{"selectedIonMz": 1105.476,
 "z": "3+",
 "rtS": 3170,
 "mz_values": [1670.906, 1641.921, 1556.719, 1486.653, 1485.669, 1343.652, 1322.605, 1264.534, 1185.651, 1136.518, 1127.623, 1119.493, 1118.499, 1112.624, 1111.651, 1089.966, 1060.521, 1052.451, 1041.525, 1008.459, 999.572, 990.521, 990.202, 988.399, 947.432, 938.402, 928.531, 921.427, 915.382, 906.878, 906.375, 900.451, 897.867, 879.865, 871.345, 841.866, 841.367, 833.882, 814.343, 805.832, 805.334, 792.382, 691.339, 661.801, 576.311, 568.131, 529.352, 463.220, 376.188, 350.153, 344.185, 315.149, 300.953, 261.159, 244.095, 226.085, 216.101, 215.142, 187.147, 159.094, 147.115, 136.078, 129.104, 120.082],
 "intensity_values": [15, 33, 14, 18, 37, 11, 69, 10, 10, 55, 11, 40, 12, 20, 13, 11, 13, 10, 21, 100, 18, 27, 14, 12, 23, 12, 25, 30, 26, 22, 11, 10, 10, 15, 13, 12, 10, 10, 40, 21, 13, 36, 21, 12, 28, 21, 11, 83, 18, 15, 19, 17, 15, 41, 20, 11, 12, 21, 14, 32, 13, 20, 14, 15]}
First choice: NENDNTLHGGPDSFEMAYWQSETDISDNK, 99%
Modifications: none
Theoretical neutral mass: 3313.3742 Da
Explained intensity: 71%
Bonds covered: 18 of 28
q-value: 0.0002
Neutral mass: 3313.406 Da
Order not shown by the fragments: N1-E2, N3-H8, P11-D12, S13-E15
Peak annotations: F immonium = 120.082; y1-H2O = 129.104; Y immonium = 136.078; y1 = 147.115; W immonium = 159.094; int TL-CO = 187.147; int TL = 215.142; a2 = 216.101; b2-H2O = 226.085; b2 = 244.095; y2 = 261.159; int WQ = 315.149; int YW = 350.153; y3 = 376.188; y4 = 463.220; y5 = 576.311; y11 2+ = 661.801; y6 = 691.339; y7 = 792.382; b15-H2O 2+ = 805.334; b15-NH3 2+ = 805.832; b15 2+ = 814.343; b16-NH3 2+ = 871.345; b16 2+ = 879.865; b17-H2O 2+ = 906.375; b17-NH3 2+ = 906.878; b17 2+ = 915.382; y8 = 921.427; b8 = 938.402; b18-NH3 2+ = 988.399; y9 = 1008.459; b10 = 1052.451; b19 2+ = 1089.966; y10-H2O = 1118.499; y10-NH3 = 1119.493; y10 = 1136.518; b12 = 1264.534; y11 = 1322.605; y12 = 1485.669

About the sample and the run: Conditions of this sample: material: bacterial cells; medium: meat simulation medium; time: exponential growth phase. Proteolysis: trypsin. Fragmentation by HCD; spectra measured on Q Exactive HF-X.